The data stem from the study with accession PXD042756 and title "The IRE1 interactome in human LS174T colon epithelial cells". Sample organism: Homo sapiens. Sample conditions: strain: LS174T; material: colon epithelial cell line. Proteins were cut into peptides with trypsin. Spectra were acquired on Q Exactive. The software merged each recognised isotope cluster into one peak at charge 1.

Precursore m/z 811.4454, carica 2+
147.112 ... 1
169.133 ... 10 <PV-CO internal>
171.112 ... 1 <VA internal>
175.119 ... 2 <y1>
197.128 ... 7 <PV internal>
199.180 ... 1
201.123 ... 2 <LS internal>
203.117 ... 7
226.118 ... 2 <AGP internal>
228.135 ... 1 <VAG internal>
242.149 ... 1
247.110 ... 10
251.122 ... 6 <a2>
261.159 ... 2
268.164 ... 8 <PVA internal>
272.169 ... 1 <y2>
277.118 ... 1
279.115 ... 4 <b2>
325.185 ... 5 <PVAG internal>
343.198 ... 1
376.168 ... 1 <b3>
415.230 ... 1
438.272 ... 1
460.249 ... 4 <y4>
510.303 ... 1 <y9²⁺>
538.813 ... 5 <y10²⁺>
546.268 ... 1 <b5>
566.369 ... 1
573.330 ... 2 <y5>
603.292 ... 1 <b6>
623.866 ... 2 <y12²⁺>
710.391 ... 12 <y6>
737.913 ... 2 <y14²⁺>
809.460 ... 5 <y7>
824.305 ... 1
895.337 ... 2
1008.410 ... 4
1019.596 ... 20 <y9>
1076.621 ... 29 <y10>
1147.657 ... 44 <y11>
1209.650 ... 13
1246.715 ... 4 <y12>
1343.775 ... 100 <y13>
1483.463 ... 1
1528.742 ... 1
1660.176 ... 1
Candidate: FMPVAGPLVHLSTPR
Estimated probability: 99%
Other contenders: none
Modified residues: none
Chemical formula: C75H120N20O18S
Error: -2.9 ppm
Bonds covered: 12 of 14
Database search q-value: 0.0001
Organism: Homo sapiens